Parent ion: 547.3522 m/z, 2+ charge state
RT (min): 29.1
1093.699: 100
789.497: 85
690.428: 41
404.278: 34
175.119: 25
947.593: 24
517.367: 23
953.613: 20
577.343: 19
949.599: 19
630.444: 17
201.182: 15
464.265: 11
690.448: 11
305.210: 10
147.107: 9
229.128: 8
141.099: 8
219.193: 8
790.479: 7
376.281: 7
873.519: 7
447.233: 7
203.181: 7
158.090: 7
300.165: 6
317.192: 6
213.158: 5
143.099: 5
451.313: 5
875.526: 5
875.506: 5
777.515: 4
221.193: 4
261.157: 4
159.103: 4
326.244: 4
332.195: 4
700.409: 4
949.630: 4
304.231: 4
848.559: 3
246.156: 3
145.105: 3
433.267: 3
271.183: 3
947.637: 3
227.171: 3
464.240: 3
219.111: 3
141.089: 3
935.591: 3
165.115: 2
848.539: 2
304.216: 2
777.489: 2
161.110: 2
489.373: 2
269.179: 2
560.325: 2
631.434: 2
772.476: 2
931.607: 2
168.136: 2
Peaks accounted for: 175.119 is y1, 246.156 is y2, 317.192 is y3, 464.265 is y4, 577.343 is y5, 690.428 is y6, 404.278 is b1, 517.367 is b2, 630.444 is b3, 777.515 is b4, 848.559 is b5, 158.090 is y1-NH3, 229.128 is y2-NH3, 300.165 is y3-NH3, 447.233 is y4-NH3, 560.325 is y5-NH3, 376.281 is a1, 489.373 is a2, 1093.699 is prec, 332.195 is int. IFA, 305.210 is cleaved tag
Interpretation: [+304.2054]-VIIFAAR
Confidence in the match: probable
Modifications: an iTRAQ 8-plex tag on the N-terminus | Elemental formula: C45[13C]7H88N13[15N]O11 | Theoretical neutral mass: 1092.6962 Da | Mass error: -5.8 ppm | Matched intensity: 52% | Observed mass: 1092.690 Da | Residues the ladder does not order: none

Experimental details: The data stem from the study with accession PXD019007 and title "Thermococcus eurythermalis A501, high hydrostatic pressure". This one is from Thermococcus eurythermalis. Digest: trypsin. For these measurements the instrument was TripleTOF 5600.